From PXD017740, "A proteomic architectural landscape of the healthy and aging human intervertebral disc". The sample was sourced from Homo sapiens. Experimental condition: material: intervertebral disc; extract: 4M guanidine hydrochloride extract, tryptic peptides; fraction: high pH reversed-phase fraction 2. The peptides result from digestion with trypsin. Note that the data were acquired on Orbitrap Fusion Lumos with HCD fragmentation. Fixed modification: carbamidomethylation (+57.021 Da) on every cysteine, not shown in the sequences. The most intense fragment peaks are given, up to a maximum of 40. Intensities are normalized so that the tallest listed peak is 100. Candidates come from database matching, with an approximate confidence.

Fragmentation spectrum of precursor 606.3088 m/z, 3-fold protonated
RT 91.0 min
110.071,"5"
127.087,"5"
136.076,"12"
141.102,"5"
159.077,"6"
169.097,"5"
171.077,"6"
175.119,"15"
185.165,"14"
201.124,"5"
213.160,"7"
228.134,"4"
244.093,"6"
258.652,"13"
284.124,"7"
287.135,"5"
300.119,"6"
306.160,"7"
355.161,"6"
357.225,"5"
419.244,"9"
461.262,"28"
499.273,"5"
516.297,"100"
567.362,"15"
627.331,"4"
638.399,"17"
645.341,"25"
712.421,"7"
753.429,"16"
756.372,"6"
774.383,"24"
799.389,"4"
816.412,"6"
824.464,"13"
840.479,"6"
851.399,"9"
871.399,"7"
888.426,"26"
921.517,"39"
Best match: LVDK[+43.0058]STELNEEPLMR
P(correct): 80%
Lower-ranked matches: [+43.0058]-LVDKSTELNEEPLMR 10%
Protein: Collagen alpha-3(VI) chain (COL6A3, P12111)
Neutral mass: 1815.905 Da
Peak labels (top candidate): 175.119 -> y1 | 306.160 -> y2 | 419.244 -> y3 | 516.297 -> y4 | 258.652 -> y4^2 | 645.341 -> y5 | 774.383 -> y6 | 888.426 -> y7 | 213.160 -> b2 | 816.412 -> b7 | 499.273 -> y4-NH3 | 627.331 -> y5-H2O | 871.399 -> y7-NH3 | 799.389 -> b7-NH3 | 185.165 -> a2 | 228.134 -> int. LN | 244.093 -> int. NE | 287.135 -> int. DK[+43.0058]